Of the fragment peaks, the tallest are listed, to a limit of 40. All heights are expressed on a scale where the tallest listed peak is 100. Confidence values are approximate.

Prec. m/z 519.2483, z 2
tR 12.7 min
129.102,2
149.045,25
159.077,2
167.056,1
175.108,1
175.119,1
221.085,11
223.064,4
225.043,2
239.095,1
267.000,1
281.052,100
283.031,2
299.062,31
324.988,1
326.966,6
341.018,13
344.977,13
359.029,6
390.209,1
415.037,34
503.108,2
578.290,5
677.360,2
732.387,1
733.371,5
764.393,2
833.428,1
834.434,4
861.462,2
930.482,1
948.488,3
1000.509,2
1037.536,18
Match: DASSVSTSQR 85%; alternatively KTDDSTSGAR 5%
Modifications: none | Molecular formula: C39H68N14O19 | Theoretical neutral mass: 1036.4785 Da | Mass error: +3.4 ppm | Matched intensity: 4% | Bond coverage: 5 of 9 | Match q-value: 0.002 | Taxon: Homo sapiens | Precursor neutral mass: 1036.482 Da | Order not fixed by the main ion series: D1-S3, S6-T7, S8-Q9
Peak annotations, assuming the first: 175.119 [y1]; 390.209 [y3]; 578.290 [y5]; 677.360 [y6]; 764.393 [y7]; 159.077 [a2]

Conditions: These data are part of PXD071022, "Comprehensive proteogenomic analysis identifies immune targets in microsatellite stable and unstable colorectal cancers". Species: Homo sapiens. Sample conditions: material: primary tumor tissue (colon); clinical group: colorectal adenocarcinoma; extract: HLA class I peptides (W6/32 immunoprecipitation). These peptides were analyzed without prior protease digestion. Run on Orbitrap Ascend.